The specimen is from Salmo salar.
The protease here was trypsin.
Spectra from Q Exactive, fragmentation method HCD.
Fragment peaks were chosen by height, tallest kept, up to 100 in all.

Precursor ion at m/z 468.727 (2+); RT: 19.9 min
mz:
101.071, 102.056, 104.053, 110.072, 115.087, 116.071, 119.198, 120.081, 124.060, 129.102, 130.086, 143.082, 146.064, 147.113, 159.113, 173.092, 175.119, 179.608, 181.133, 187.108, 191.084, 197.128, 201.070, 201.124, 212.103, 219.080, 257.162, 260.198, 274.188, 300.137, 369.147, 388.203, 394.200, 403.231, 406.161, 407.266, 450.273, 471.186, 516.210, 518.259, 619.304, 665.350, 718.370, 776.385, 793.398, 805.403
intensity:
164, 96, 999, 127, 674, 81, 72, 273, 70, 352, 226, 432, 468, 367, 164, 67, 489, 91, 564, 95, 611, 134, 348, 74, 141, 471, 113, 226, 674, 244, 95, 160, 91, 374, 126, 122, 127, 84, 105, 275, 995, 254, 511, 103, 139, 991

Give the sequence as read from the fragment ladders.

The precursor has m/z 468.727 and charge 2+, which gives a neutral mass of 935.439 Da.

For the y series, read from the C-terminus and start from water plus a proton (19.018):
y1 175.119: +156.101 = R
y2 274.188: +99.069 = V
y3 403.231: +129.043 = E
y4 518.259: +115.028 = D
y5 619.304: +101.045 = T
y6 718.370: +99.066 = V
y7 805.403: +87.033 = S
MH+ minus the last y ion: 131.04 = M

The peptide assignment is MSVTDEVR, for which the calculated mass is 935.438 Da.

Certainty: firm
Peaks accounted for: Imm-E 102.056, Imm-M 104.053, internal SV-CO 159.113, y1 175.119, internal SV 187.108, a2 191.084, b2-H2O 201.070, internal VT 201.124, b2 219.080, y2-NH3 257.162, y2 274.188, b3-H2O 300.137, y7-H2O^2 394.200, y3 403.231, b5-H2O 516.210, y4 518.259, y5 619.304, y6 718.370, y7 805.403